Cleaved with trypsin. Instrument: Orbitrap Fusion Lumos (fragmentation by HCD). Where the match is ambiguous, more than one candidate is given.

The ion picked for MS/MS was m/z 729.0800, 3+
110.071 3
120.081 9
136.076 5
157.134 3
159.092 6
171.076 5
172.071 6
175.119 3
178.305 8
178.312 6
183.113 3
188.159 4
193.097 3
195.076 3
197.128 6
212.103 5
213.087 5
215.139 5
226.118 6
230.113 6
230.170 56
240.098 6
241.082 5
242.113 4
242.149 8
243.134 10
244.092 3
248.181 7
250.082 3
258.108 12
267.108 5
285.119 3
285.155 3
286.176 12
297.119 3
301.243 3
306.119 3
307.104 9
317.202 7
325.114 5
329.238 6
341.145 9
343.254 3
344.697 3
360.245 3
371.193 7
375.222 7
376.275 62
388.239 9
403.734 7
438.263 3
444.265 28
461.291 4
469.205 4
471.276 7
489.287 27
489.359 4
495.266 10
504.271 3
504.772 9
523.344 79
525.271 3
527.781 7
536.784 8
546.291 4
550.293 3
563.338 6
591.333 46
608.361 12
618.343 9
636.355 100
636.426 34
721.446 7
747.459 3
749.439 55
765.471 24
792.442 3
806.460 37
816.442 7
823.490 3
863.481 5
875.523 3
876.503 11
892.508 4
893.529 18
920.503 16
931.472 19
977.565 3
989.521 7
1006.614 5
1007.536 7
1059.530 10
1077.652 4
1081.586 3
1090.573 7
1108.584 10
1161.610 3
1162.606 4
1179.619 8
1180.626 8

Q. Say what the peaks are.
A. 376.275: y(1); 523.344: y(2); 636.426: y(3); 765.471: y(4); 893.529: y(5); 1006.614: y(6); 1077.652: y(7); 317.202: b(1); 388.239: b(2); 489.287: b(3); 636.355: b(4); 749.439: b(5); 806.460: b(6); 920.503: b(7); 1007.536: b(8); 1108.584: b(9); 1179.619: b(10); 747.459: y(4)-H2O; 875.523: y(5)-H2O; 876.503: y(5)-NH3; 438.263: y(5)-H2O^2; 471.276: b(3)-H2O; 618.343: b(4)-H2O; 989.521: b(8)-H2O; 1090.573: b(9)-H2O; 1161.610: b(10)-H2O; 360.245: a(2); 461.291: a(3); 608.361: a(4); 721.446: a(5); 892.508: a(7); 172.071: int. GN; 215.139: int. EL-CO; 230.113: int. QE-CO; 240.098: int. QE-H2O; 242.149: int. IQ; 243.134: int. EL; 258.108: int. QE; 285.155: int. IGN; 286.176: int. TAI; 371.193: int. IQE; 120.081: immonium F; 230.170: tag ion; 1162.606: b(10)-H2O+i; 1180.626: b(10)+i

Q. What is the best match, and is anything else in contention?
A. (tmt)-SATFIGNSTAIQELFK(tmt)
Certainty: confident

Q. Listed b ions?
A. b1, b2, b3, b4, b5, b6, b7, b8, b9 and b10.

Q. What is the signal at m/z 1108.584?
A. m/z 1108.584 corresponds to b(9), i.e. the first 9 residues (SATFIGNST), charge 1+.

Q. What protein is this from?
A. Tubulin beta-4B chain (Tubb4b, P68372), residues 364 to 379 (other genes whose proteins hold it: 2).